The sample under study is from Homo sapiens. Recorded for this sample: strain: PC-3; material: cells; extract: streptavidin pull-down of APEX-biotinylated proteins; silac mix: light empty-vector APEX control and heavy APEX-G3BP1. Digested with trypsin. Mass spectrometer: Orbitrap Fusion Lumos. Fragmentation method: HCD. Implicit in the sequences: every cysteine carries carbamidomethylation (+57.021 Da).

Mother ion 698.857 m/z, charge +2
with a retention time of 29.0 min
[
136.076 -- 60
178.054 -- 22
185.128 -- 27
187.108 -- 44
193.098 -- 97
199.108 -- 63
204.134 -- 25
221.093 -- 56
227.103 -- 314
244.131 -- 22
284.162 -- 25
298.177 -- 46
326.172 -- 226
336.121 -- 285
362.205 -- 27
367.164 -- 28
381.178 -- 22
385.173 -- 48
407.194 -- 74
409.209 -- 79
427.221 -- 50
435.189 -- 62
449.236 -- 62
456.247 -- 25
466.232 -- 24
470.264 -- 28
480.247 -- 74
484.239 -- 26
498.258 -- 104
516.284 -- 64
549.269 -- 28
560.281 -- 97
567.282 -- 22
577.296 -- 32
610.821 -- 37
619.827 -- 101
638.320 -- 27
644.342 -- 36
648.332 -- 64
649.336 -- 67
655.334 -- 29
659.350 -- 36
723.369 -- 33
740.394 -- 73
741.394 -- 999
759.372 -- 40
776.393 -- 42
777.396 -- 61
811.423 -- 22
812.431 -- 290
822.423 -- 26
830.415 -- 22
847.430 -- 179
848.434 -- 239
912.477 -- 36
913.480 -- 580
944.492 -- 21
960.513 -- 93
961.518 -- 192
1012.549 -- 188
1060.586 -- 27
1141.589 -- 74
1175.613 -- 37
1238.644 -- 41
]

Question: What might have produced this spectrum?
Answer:
  SAPEVTAPGAPAYR[Label:13C(6)15N(4)] (confident, 99%)

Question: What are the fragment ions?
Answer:
741.394	y7
913.480	y9
227.103	internal-PE
812.431	y8
326.172	internal-PEV
1012.549	y10
498.258	internal-PEVTA
619.827	y12++
1141.589	y11
516.284	y4
199.108	internal-PE-CO
136.076	imm Y
427.221	internal-PEVT
385.173	b4
1238.644	y12
610.821	y12-H2O++
644.342	y6
367.164	b4-H2O
185.128	y1
638.320	b7-H2O
484.239	b5
456.247	a5
466.232	b5-H2O
567.282	b6-H2O

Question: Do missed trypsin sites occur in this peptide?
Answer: None were missed.

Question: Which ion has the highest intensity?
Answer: It is y7 at m/z 741.394: the last 7 residues (PGAPAYR), charge 1+.

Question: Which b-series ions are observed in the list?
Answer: b4 and b5.

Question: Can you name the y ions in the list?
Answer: y1, y4, y6, y7, y8, y9, y10, y11 and y12.